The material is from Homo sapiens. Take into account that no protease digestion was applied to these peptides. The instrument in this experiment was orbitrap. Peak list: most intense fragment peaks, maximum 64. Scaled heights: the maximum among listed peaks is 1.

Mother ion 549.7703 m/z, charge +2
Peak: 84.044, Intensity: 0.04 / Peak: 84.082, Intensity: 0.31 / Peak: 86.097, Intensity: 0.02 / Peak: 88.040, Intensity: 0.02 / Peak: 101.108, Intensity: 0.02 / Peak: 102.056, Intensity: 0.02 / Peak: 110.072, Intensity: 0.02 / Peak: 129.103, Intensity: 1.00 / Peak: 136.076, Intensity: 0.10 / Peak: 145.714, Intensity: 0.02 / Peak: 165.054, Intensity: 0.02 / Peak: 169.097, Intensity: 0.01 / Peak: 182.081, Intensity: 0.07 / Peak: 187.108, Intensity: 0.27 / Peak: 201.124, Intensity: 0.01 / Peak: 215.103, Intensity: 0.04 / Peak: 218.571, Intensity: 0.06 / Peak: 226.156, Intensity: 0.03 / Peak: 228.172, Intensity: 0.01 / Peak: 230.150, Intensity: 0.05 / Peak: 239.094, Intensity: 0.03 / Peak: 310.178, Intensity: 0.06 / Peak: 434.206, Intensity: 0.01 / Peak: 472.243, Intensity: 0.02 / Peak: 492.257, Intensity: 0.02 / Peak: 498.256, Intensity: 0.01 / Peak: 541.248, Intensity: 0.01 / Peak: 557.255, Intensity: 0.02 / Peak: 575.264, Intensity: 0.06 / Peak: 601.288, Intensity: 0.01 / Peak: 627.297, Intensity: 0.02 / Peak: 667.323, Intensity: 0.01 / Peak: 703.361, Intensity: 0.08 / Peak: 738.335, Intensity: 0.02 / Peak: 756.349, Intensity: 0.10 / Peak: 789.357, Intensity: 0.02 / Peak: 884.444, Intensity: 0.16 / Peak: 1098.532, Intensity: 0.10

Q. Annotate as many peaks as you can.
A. 182.08 -> y1; 310.18 -> y2; 498.26 -> y4; 627.30 -> y5; 756.35 -> y6; 884.44 -> y7; 492.26 -> y8^2; 215.10 -> b2; 472.24 -> b4; 601.29 -> b5; 789.36 -> b7; 738.34 -> y6-18; 434.21 -> y7-17^2; 88.04 -> a1; 187.11 -> a2; 541.25 -> prec-17^2; 1098.53 -> prec; 84.04 -> immonium E-18; 84.08 -> immonium K-17; 101.11 -> immonium K; 102.06 -> immonium E; 136.08 -> immonium Y

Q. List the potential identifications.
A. DVKEESTKY - almost certain

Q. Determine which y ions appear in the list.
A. y1, y2, y4, y5, y6, y7 and y8.

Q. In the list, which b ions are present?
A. b2, b4, b5 and b7.

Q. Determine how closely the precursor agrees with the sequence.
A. The calculated m/z equals 549.7693; accordingly, the error equals +1.8 ppm.

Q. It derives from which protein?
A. Transmembrane protein 168 (TMEM168, Q9H0V1), residues 117 to 125.